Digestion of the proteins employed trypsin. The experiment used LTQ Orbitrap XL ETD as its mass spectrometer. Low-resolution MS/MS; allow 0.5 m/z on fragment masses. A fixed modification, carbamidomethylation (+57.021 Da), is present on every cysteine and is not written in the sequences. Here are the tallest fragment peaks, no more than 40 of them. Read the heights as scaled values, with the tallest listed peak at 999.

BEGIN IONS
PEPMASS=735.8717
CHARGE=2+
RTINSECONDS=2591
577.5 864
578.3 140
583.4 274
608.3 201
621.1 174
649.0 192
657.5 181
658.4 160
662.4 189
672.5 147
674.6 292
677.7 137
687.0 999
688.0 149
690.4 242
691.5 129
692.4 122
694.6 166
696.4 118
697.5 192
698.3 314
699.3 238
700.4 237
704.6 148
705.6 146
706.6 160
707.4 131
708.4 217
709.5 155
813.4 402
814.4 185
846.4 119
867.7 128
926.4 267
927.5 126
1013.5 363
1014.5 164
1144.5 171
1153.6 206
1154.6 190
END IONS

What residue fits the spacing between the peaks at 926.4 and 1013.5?
A residue mass of 87.0, that of serine (S), matches the observed gap of 87.1.

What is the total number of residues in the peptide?
Peptide length = 14 residues.

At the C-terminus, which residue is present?
Arginine, R.

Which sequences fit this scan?
1. GVVAMSIDDGTIHR - 99%

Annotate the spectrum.
m/z 583.4: y5
m/z 698.3: y6 +D
m/z 813.4: y7 +D
m/z 926.4: y8 +I
m/z 1013.5: y9 +S
m/z 1144.5: y10 +M
m/z 608.3: y11++ +A
m/z 814.4: y7 isotope
m/z 927.5: y8 isotope
m/z 1014.5: y9 isotope

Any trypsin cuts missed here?
The peptide contains none.